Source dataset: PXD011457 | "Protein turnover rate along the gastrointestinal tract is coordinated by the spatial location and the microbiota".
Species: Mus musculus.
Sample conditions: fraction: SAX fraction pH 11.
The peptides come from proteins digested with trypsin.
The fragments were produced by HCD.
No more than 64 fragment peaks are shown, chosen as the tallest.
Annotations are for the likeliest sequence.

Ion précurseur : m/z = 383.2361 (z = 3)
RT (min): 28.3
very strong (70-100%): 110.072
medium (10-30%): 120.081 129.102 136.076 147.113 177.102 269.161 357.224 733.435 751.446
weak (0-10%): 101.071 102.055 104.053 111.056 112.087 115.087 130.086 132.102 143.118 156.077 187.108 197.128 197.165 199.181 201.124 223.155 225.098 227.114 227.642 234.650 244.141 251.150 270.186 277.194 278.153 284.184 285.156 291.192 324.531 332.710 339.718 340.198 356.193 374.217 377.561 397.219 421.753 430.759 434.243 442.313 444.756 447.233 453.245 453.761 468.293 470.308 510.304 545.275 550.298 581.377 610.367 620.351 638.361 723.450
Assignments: no ion series assigned
Best match: no reliable match